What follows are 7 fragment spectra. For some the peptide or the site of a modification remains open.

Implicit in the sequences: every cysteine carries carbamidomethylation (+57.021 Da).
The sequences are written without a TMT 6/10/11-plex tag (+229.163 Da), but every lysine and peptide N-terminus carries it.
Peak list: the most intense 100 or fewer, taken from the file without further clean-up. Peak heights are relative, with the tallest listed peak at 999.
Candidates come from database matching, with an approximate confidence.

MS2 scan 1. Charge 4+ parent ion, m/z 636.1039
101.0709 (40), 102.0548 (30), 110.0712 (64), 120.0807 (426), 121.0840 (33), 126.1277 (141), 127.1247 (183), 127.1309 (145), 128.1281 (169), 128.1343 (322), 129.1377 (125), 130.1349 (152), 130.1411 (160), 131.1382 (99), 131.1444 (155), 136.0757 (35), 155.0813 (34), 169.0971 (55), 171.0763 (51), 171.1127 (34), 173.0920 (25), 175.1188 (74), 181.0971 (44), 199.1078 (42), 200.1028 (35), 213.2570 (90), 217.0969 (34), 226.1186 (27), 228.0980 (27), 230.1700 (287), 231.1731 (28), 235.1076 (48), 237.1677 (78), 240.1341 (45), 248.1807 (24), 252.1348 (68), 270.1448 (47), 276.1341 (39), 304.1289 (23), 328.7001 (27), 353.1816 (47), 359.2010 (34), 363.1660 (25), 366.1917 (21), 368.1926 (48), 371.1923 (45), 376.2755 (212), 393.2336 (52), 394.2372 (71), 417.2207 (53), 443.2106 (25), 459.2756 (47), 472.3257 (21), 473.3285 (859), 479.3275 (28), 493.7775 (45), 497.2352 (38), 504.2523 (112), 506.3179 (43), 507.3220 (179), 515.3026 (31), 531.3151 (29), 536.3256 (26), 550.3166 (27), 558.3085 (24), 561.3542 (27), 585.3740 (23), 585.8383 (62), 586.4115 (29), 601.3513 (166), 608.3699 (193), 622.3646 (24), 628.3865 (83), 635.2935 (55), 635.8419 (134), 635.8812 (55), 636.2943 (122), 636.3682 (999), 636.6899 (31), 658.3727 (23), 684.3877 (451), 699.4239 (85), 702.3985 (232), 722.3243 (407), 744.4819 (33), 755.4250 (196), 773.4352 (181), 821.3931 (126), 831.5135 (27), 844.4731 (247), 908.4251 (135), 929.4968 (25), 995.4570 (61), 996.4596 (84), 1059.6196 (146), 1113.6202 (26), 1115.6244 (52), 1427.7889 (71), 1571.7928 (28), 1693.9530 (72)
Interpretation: AASAATAAPTATPAAQESGTIPK (prob. 99%)
Monoisotopic mass: 2540.3852 Da | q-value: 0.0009 | Organism: Homo sapiens
Interpreted peaks:
m/z 101.0709: imm Q
m/z 102.0548: imm E
m/z 126.1277: tag reporter
m/z 127.1247: tag reporter
m/z 127.1309: tag reporter
m/z 128.1281: tag reporter
m/z 128.1343: tag reporter
m/z 129.1377: tag reporter
m/z 130.1349: tag reporter
m/z 130.1411: tag reporter
m/z 131.1382: tag reporter
m/z 131.1444: tag reporter
m/z 230.1700: intact tag
m/z 231.1731: intact tag M+1
m/z 237.1677: y2++
m/z 240.1341: int. AAP
m/z 252.1348: int. APT-H2O
m/z 270.1448: int. APT
m/z 368.1926: int. PAAQ
m/z 371.1923: int. PTAT
m/z 376.2755: y1
m/z 459.2756: b3
m/z 473.3285: y2
m/z 497.2352: int. PAAQE
m/z 586.4115: y3
m/z 601.3513: b5
m/z 684.3877: b6-H2O
m/z 702.3985: b6
m/z 744.4819: y5
m/z 755.4250: b7-H2O
m/z 773.4352: b7
m/z 831.5135: y6
m/z 844.4731: b8
m/z 1113.6202: b11

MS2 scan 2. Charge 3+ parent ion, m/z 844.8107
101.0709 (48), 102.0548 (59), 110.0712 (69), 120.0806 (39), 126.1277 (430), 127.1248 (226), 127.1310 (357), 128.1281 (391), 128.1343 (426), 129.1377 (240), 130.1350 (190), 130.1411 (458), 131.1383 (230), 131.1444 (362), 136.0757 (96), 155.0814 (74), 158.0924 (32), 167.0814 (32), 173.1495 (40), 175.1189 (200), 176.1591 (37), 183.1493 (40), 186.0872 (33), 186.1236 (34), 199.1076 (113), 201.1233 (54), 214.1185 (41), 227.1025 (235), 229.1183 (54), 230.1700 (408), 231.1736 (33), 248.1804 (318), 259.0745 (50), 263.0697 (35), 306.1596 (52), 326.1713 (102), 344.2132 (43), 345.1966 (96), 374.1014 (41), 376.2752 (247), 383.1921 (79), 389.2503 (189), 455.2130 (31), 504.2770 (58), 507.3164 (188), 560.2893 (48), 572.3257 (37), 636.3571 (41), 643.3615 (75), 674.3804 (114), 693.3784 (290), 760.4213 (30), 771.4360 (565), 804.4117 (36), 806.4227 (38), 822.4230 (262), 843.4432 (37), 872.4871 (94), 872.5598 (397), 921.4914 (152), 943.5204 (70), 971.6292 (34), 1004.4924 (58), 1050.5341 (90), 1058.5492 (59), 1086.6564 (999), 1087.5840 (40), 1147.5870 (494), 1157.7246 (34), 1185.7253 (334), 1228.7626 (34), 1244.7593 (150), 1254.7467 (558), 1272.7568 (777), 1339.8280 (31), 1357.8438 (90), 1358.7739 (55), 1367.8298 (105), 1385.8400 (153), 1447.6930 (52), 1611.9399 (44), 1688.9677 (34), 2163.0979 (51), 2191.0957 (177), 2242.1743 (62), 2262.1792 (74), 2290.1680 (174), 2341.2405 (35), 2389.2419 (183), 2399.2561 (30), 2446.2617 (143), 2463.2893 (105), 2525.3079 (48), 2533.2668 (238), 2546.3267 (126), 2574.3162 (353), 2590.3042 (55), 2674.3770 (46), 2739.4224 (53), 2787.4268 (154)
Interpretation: LKGDVDVSLPEVEGEMK (prob. 99%)
Monoisotopic mass: 2531.4125 Da | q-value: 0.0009 | Organism: Homo sapiens
Interpreted peaks:
m/z 102.0548: imm E
m/z 126.1277: tag reporter
m/z 127.1248: tag reporter
m/z 127.1310: tag reporter
m/z 128.1281: tag reporter
m/z 128.1343: tag reporter
m/z 129.1377: tag reporter
m/z 130.1350: tag reporter
m/z 130.1411: tag reporter
m/z 131.1383: tag reporter
m/z 131.1444: tag reporter
m/z 199.1076: int. PE-CO
m/z 201.1233: int. SL
m/z 227.1025: int. PE
m/z 229.1183: int. EV
m/z 230.1700: intact tag
m/z 231.1736: intact tag M+1
m/z 326.1713: int. PEV
m/z 376.2752: y1
m/z 455.2130: int. PEVE
m/z 507.3164: y2
m/z 636.3571: y3
m/z 693.3784: y4
m/z 804.4117: y5-H2O
m/z 822.4230: y5
m/z 872.5598: b4
m/z 921.4914: y6
m/z 971.6292: b5
m/z 1050.5341: y7
m/z 1086.6564: b6
m/z 1147.5870: y8
m/z 1157.7246: a7
m/z 1185.7253: b7
m/z 1244.7593: a8
m/z 1254.7467: b8-H2O
m/z 1272.7568: b8
m/z 1357.8438: a9
m/z 1367.8298: b9-H2O
m/z 1385.8400: b9
m/z 1611.9399: b11

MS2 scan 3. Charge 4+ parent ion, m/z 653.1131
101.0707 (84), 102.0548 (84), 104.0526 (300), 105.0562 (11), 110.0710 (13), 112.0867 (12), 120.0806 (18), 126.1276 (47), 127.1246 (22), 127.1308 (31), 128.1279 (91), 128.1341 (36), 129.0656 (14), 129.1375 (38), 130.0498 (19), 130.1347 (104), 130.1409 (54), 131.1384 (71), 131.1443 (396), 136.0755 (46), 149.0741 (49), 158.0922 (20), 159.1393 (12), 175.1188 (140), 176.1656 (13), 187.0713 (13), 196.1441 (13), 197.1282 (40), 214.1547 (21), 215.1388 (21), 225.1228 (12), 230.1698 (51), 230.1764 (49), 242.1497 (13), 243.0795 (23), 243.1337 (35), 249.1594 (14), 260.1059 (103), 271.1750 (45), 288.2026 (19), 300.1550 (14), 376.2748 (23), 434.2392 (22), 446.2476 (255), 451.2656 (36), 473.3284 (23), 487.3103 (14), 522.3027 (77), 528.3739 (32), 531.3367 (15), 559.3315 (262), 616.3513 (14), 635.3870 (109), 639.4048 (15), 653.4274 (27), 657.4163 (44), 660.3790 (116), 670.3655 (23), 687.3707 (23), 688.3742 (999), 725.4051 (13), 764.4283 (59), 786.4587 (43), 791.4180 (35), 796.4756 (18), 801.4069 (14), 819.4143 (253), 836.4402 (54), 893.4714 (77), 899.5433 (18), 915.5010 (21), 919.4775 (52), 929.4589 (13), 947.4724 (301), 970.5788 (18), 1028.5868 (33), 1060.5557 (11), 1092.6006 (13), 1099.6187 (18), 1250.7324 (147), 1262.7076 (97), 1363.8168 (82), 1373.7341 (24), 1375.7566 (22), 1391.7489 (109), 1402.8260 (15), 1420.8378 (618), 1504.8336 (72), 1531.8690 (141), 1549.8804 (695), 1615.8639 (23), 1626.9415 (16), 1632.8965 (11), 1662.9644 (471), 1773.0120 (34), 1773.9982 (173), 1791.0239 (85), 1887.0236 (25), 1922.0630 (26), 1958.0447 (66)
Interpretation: TDLEMQIEGLKEELAYLR (prob. 99%)
Monoisotopic mass: 2608.4188 Da | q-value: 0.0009 | Organism: Homo sapiens
Interpreted peaks:
m/z 101.0707: imm Q
m/z 102.0548: imm E
m/z 104.0526: imm M
m/z 105.0562: imm M M+1
m/z 112.0867: imm R-NH3
m/z 126.1276: tag reporter
m/z 127.1246: tag reporter
m/z 127.1308: tag reporter
m/z 128.1279: tag reporter
m/z 128.1341: tag reporter
m/z 129.1375: tag reporter
m/z 130.1347: tag reporter
m/z 130.1409: tag reporter
m/z 131.1384: tag reporter
m/z 131.1443: tag reporter
m/z 136.0755: imm Y
m/z 158.0922: y1-NH3
m/z 175.1188: y1
m/z 187.0713: int. EG
m/z 214.1547: int. QI-CO
m/z 215.1388: int. LE-CO
m/z 225.1228: int. LE-H2O
m/z 230.1698: intact tag
m/z 242.1497: int. QI
m/z 243.1337: int. LE
m/z 260.1059: int. MQ
m/z 271.1750: y2-NH3
m/z 288.2026: y2
m/z 300.1550: int. IEG
m/z 434.2392: y3-NH3
m/z 446.2476: b2
m/z 451.2656: y3
m/z 487.3103: int. KE
m/z 522.3027: y4
m/z 528.3739: int. GLK
m/z 531.3367: a3
m/z 559.3315: b3
m/z 616.3513: int. KEE
m/z 635.3870: y5
m/z 657.4163: int. EGLK
m/z 660.3790: a4
m/z 670.3655: b4-H2O
m/z 688.3742: b4
m/z 764.4283: y6
m/z 791.4180: a5
m/z 801.4069: b5-H2O
m/z 819.4143: b5
m/z 893.4714: y7
m/z 919.4775: a6
m/z 929.4589: b6-H2O
m/z 947.4724: b6
m/z 1060.5557: b7
m/z 1250.7324: y8
m/z 1363.8168: y9
m/z 1402.8260: y10-H2O
m/z 1420.8378: y10
m/z 1531.8690: y11-H2O
m/z 1549.8804: y11
m/z 1662.9644: y12
m/z 1773.0120: y13-H2O
m/z 1773.9982: y13-NH3
m/z 1791.0239: y13
m/z 1922.0630: y14

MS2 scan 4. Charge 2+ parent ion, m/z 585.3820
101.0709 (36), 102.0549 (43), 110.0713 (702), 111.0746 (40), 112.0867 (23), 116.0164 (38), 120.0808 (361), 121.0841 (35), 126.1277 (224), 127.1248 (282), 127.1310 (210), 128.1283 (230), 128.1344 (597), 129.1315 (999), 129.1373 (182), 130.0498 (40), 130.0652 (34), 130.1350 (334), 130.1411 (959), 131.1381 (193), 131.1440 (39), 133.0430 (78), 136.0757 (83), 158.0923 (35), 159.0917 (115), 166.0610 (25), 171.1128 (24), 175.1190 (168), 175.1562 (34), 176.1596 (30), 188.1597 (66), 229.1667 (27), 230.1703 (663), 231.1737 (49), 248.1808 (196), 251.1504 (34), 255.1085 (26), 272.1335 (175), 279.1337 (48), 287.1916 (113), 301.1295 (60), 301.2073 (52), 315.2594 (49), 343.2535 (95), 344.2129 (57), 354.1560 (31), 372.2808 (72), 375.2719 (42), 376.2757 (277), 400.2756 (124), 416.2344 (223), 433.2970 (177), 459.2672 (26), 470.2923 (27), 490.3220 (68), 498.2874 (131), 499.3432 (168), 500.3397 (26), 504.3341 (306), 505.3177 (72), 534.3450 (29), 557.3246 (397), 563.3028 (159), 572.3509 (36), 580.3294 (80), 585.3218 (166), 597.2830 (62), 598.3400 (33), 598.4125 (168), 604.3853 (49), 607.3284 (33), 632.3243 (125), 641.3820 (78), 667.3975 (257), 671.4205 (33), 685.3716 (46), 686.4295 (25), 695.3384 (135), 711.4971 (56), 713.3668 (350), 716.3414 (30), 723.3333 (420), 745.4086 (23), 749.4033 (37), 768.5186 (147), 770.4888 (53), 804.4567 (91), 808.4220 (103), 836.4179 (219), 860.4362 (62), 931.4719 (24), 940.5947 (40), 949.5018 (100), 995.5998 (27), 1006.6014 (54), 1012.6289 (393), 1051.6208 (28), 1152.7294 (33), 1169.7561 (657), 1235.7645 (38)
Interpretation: GIVVLGINR (prob. 90%)
Monoisotopic mass: 1168.7495 Da | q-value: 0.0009 | Organism: Homo sapiens
Interpreted peaks:
m/z 112.0867: imm R-NH3
m/z 126.1277: tag reporter
m/z 127.1248: tag reporter
m/z 127.1310: tag reporter
m/z 128.1283: tag reporter
m/z 128.1344: tag reporter
m/z 129.1315: tag reporter
m/z 129.1373: tag reporter
m/z 130.1350: tag reporter
m/z 130.1411: tag reporter
m/z 131.1381: tag reporter
m/z 131.1440: tag reporter
m/z 158.0923: y1-NH3
m/z 175.1190: y1
m/z 230.1703: intact tag
m/z 231.1737: intact tag M+1
m/z 272.1335: y2-NH3
m/z 287.1916: b1
m/z 372.2808: a2
m/z 400.2756: b2
m/z 459.2672: y4
m/z 499.3432: b3
m/z 572.3509: y5
m/z 598.4125: b4
m/z 671.4205: y6
m/z 711.4971: b5
m/z 768.5186: b6
m/z 770.4888: y7
m/z 1169.7561: precursor

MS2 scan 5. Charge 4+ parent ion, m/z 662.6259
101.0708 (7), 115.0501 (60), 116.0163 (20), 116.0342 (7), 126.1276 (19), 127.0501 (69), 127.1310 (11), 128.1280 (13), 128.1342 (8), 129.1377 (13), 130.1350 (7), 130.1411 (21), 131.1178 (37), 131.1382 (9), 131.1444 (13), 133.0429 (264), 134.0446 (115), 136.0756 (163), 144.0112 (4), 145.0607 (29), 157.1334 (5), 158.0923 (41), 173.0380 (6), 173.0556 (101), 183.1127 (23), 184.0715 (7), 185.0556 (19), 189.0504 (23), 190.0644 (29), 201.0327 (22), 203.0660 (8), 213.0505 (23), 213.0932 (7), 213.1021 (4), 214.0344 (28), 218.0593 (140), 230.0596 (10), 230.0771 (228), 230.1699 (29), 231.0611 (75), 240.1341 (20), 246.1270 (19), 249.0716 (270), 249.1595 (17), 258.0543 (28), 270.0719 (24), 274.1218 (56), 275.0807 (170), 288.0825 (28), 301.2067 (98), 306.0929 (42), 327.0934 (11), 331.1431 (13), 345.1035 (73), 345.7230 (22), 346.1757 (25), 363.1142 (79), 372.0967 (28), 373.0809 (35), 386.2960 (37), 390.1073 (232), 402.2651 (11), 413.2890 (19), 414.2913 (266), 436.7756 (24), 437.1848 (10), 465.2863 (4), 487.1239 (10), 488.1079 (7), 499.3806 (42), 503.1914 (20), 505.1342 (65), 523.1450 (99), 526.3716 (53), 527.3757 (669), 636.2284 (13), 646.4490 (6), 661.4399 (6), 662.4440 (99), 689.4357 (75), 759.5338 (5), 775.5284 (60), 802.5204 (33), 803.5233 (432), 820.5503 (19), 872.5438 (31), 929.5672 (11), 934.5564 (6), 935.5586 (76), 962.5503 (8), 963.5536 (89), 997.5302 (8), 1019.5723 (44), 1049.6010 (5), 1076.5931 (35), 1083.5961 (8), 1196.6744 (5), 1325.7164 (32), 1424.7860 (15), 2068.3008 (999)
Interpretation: MKDSYIEVLLPLGSEPELR (prob. 60%)
Interpreted peaks:
m/z 126.1276: tag reporter
m/z 127.1310: tag reporter
m/z 128.1280: tag reporter
m/z 128.1342: tag reporter
m/z 129.1377: tag reporter
m/z 130.1350: tag reporter
m/z 130.1411: tag reporter
m/z 131.1382: tag reporter
m/z 131.1444: tag reporter
m/z 136.0756: imm Y
m/z 158.0923: y1-NH3
m/z 230.1699: intact tag
m/z 997.5302: y9
m/z 1083.5961: b5
m/z 1196.6744: b6
m/z 1325.7164: b7
m/z 1424.7860: b8

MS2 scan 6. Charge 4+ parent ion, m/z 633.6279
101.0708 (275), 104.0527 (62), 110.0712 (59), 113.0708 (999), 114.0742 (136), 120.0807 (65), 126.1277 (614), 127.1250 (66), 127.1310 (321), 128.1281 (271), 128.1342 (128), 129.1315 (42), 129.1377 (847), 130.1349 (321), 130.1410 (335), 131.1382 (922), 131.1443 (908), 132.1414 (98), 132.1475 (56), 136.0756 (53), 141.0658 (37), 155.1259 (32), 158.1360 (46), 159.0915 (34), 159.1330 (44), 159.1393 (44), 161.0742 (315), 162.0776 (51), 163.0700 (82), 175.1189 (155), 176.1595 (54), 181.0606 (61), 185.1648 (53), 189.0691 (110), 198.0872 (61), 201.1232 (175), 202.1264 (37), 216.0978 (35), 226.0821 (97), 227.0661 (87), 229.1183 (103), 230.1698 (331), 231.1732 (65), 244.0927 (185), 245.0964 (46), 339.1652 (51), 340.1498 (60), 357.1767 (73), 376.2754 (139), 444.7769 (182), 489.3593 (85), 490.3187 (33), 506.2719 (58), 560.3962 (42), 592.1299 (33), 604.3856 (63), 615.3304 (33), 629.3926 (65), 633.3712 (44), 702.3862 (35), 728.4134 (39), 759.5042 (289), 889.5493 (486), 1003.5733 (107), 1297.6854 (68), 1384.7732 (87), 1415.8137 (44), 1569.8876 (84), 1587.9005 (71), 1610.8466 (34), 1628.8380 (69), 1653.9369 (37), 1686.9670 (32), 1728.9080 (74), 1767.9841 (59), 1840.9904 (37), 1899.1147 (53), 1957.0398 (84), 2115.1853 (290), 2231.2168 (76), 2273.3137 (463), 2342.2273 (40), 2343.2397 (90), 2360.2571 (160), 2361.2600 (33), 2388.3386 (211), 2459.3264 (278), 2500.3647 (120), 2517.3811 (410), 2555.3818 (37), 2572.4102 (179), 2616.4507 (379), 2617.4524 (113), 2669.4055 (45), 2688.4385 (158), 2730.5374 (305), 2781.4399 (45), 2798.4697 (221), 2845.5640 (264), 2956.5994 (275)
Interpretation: LTEELNKEATVIQDLK (prob. 90%)
Monoisotopic mass: 2530.4827 Da | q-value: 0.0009 | Organism: Homo sapiens
Interpreted peaks:
m/z 101.0708: imm Q
m/z 126.1277: tag reporter
m/z 127.1250: tag reporter
m/z 127.1310: tag reporter
m/z 128.1281: tag reporter
m/z 128.1342: tag reporter
m/z 129.1315: tag reporter
m/z 129.1377: tag reporter
m/z 130.1349: tag reporter
m/z 130.1410: tag reporter
m/z 131.1382: tag reporter
m/z 131.1443: tag reporter
m/z 132.1414: tag reporter M+1
m/z 132.1475: tag reporter M+1
m/z 230.1698: intact tag
m/z 231.1732: intact tag M+1
m/z 376.2754: y1
m/z 489.3593: y2
m/z 604.3856: y3
m/z 702.3862: b4
m/z 1415.8137: b8
m/z 1569.8876: b10-H2O
m/z 1587.9005: b10
m/z 1686.9670: b11

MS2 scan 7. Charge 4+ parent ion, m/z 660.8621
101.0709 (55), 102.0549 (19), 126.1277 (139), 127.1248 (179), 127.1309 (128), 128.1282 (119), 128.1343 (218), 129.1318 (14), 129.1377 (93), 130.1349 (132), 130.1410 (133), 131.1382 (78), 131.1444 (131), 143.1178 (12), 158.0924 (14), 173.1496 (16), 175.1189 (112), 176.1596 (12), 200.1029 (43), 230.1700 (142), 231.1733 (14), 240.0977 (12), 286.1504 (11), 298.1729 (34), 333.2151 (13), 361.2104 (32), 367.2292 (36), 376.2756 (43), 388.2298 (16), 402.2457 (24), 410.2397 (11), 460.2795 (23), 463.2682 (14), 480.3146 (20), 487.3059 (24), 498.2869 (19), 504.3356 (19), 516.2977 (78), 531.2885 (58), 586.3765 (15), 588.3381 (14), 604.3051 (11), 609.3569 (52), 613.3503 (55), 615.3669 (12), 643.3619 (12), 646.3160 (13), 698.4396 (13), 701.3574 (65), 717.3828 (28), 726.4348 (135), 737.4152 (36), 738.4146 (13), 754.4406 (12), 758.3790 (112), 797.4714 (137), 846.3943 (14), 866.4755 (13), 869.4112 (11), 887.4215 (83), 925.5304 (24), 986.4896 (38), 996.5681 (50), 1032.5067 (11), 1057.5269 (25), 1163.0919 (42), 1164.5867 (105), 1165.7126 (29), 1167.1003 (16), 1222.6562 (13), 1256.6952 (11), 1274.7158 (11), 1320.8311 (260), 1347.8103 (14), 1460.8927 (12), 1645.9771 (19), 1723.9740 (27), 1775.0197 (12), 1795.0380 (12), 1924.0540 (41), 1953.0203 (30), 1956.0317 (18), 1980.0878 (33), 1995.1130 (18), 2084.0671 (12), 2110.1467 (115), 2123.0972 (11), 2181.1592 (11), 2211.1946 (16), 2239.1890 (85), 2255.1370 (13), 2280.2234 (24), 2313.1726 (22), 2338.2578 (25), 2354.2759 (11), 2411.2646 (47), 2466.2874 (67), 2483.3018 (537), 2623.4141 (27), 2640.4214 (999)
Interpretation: MVQEAEKYKAEDEVQR (prob. 99%)
Monoisotopic mass: 2639.4197 Da | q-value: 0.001 | Organism: Homo sapiens
Interpreted peaks:
m/z 101.0709: imm Q
m/z 102.0549: imm E
m/z 126.1277: tag reporter
m/z 127.1248: tag reporter
m/z 127.1309: tag reporter
m/z 128.1282: tag reporter
m/z 128.1343: tag reporter
m/z 129.1318: tag reporter
m/z 129.1377: tag reporter
m/z 130.1349: tag reporter
m/z 130.1410: tag reporter
m/z 131.1382: tag reporter
m/z 131.1444: tag reporter
m/z 158.0924: y1-NH3
m/z 175.1189: y1
m/z 230.1700: intact tag
m/z 231.1733: intact tag M+1
m/z 286.1504: y2-NH3
m/z 333.2151: a1
m/z 361.2104: b1
m/z 402.2457: y3
m/z 460.2795: b2
m/z 531.2885: y4
m/z 588.3381: b3
m/z 646.3160: y5
m/z 717.3828: b4
m/z 846.3943: y7
m/z 1274.7158: b7
m/z 1723.9740: y10
m/z 1795.0380: b9
m/z 1924.0540: y12
m/z 1995.1130: b11
m/z 2110.1467: b12
m/z 2181.1592: y14
m/z 2211.1946: a13
m/z 2239.1890: b13
m/z 2280.2234: y15
m/z 2338.2578: b14
m/z 2640.4214: precursor

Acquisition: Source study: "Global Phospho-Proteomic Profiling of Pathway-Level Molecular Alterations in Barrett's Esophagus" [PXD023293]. The biological source of the sample is Homo sapiens. The protease here was trypsin. Spectra were acquired on Q Exactive HF-X. These are deconvoluted peaks, so an ion of higher charge, the precursor included, can appear at its 1+ m/z.